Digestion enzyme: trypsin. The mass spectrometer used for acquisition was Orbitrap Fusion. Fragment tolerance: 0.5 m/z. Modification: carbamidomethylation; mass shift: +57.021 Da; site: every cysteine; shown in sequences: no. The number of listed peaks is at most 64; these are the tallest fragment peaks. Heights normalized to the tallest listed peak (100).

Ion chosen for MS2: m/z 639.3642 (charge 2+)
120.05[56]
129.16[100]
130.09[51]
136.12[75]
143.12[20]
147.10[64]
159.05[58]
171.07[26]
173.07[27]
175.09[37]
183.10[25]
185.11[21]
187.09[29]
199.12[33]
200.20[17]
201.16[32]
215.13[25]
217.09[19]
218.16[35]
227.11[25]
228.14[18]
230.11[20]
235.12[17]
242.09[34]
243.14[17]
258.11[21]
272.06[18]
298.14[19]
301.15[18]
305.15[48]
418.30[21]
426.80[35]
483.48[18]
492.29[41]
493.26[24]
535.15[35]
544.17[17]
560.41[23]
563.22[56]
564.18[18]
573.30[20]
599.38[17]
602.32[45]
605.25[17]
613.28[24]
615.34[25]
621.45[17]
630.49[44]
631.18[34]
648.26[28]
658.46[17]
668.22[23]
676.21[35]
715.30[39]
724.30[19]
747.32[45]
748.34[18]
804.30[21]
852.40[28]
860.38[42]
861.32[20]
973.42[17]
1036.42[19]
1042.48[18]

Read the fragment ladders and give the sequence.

Precursor m/z = 639.3642, charge = 2+, neutral mass = 1276.714 Da.

Start at 19.018 (water plus a proton) and follow the y series from the C-terminus:
y1 147.10: +128.08 = K/Q
y2 218.16: +71.06 = A
y3 305.15: +86.99 = S
y4 418.30: +113.15 = L/I
y6 602.32: +184.02 = tentatively A + L/I, or P + S, order unknown
y7 715.30: +112.98 = L/I
y8 852.40: +137.10 = H
From the final y ion to the whole peptide (MH+): 425.32 = a stretch of undetermined residues

The b-ion series, read from the N-terminus, with a start of 1.007 (one proton):
b2 199.12: +198.11 = tentatively P + T, or V + V, order unknown
b 563.22: +364.10 = a stretch of undetermined residues
b 676.21: +112.99 = L/I
b 747.32: +71.11 = A
b 860.38: +113.06 = L/I
b 973.42: +113.04 = L/I
What is left from the last b ion to MH+ less water: 286.29 = a stretch of undetermined residues

Across the two ladders, b 199.12 to the complement of y 852.40: 227.21 = tentatively A + R, or K/Q + V, or L/I + N, order unknown

These singly charged ions give only part of the sequence: [198.11 Da][227.21 Da]HLALLSA(K/Q). L is written for L/I.

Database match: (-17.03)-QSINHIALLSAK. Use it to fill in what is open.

The gap of 198.11 is (-17.03)-QS, calculated 198.064.
The gap of 227.21 is IN, calculated 227.127.
Total: 1276.714 Da calculated, 1276.714 Da from the precursor.

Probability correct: 99%
Fragment assignments: 147.10 y1, 171.07 a2, 199.12 b2, 218.16 y2, 305.15 y3, 418.30 y4, 426.80 y8++, 563.22 b5, 564.18 b5 isotope, 602.32 y6, 630.49 precursor-H2O++, 648.26 a6, 676.21 b6, 715.30 y7, 747.32 b7, 748.34 b7 isotope, 852.40 y8, 860.38 b8, 861.32 b8 isotope, 973.42 b9, 1042.48 b10-H2O